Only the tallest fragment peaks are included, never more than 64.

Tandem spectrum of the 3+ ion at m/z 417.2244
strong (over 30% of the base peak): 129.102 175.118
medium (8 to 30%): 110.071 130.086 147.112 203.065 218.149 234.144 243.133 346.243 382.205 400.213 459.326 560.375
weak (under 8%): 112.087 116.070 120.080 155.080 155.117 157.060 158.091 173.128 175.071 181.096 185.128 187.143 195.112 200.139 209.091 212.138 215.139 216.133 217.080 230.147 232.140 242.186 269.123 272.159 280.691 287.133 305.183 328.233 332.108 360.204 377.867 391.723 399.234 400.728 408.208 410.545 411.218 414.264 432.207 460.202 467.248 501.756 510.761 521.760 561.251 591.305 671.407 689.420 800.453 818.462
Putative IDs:
#1 TKSDEETLKAK, very strong, 99%
Modifications: none
Elemental formula: C52H92N14O21
Calculated monoisotopic mass: 1248.6561 Da
Precursor mass error: -3.8 ppm
Backbone bonds with an ion: 9 of 10
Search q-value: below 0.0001
From protein: Replication factor C subunit 1 (RFC1, P35251)
Protein's organism: Homo sapiens
Precursor neutral mass: 1248.651 Da
Order not fixed by the main ion series: T1-K2
Interpreted peaks:
y_1 +K 147.112
y_2 +A 218.149
y_3 +K 346.243
y_4 +L 459.326
y_5 +T 560.375
y_5++ 280.691
y_6 +E 689.420
y_7 +E 818.462
y_8++ +D 467.248
y_9++ +S 510.761
b_2 +TK 230.147
b_4 +SD 432.207
b_5 +E 561.251
y_1-H2O 129.102
y_1-NH3 130.086
y_2-H2O 200.139
y_3-H2O 328.233
y_6-H2O 671.407
y_7-H2O 800.453
y_7-H2O++ 400.728
y_9-H2O++ 501.756
b_2-H2O 212.138
precursor-H2O+++ 411.218
SDE internal 332.108
KSDE internal 460.202

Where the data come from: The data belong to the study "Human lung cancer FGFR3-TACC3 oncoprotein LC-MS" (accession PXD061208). The biological material was derived from Homo sapiens. The sample: strain: A549; material: cell lysate immunoprecipitate; extract: anti-FLAG immunoprecipitation. The proteins underwent trypsin digestion. Instrument and fragmentation method: Orbitrap Exploris 480, HCD.